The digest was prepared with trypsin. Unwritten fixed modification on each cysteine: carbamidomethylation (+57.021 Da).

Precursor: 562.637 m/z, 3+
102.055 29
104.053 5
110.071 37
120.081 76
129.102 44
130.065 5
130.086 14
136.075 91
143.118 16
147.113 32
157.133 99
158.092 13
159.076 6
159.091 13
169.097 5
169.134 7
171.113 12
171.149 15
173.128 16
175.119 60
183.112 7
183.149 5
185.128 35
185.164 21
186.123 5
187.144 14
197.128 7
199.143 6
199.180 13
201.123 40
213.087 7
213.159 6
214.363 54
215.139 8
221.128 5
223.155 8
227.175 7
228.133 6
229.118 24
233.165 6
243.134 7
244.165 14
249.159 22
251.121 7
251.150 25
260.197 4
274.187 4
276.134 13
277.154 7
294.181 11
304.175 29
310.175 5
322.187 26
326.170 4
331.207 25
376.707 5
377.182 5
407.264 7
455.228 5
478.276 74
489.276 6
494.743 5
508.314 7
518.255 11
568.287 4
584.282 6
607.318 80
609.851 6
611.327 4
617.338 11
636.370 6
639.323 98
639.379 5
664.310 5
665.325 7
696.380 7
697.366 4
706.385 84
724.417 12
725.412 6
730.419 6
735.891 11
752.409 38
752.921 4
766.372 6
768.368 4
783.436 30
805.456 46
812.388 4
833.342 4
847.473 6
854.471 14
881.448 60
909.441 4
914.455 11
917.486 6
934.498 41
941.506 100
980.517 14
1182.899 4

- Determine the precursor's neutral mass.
  Result 1684.889 Da; calc: (m/z − 1.00728) × 3.

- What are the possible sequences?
  HIAPYGIEVVEFGVR [99%]

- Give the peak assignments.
  imm E at 102.055 | imm H at 110.071 | imm F at 120.081 | imm Y at 136.075 | GI-CO internal at 143.118 | IA-CO internal at 157.133 | y1-NH3 at 158.092 | AP internal at 169.097 | GI internal at 171.113 | VV-CO internal at 171.149 | y1 at 175.119 | IA internal at 185.128 | VV internal at 199.143 | EV-CO internal at 201.123 | IE-CO internal at 215.139 | a2 at 223.155 | EV internal at 229.118 | IE internal at 243.134 | b2 at 251.150 | y2 at 274.187 | b3-H2O at 304.175 | b3 at 322.187 | y3 at 331.207 | b7^2 at 376.707 | y4 at 478.276 | y5 at 607.318 | a6 at 611.327 | b6 at 639.323 | y6 at 706.385 | a7 at 724.417 | b7 at 752.409 | y7 at 805.456 | b8 at 881.448 | y8 at 934.498 | b9 at 980.517